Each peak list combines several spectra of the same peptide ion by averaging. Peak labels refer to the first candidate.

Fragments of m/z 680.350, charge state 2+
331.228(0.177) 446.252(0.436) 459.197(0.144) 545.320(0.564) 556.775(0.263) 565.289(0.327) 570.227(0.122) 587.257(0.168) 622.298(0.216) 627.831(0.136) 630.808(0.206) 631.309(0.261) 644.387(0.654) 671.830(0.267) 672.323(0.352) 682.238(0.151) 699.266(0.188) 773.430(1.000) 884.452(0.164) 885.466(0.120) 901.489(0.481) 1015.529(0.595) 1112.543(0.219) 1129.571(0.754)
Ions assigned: 331.228 -> y3+, 446.252 -> y4+, 545.320 -> y5+, 644.387 -> y6+, 773.430 -> y7+, 901.489 -> y8+, 1015.529 -> y9+, 1129.571 -> y10+, 565.289 -> y10++, 630.808 -> y11++, 459.197 -> b4+, 587.257 -> b5+, 884.452 -> y8-NH3+, 1112.543 -> y10-NH3+, 556.775 -> y10-NH3++, 622.298 -> y11-NH3++, 570.227 -> b5-NH3+, 699.266 -> b6-NH3+, 671.830 -> precursor-NH3++, 631.309 -> y11++ iso1, 672.323 -> precursor-NH3++ iso1, 885.466 -> y8-NH3+ iso1
Proposed sequence: VMNNQEVVDLAK - 99%
Modified residues: none
Stretches of unproven order: L10-K12

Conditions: Organism of origin: Zea mays. Fragmentation | CID.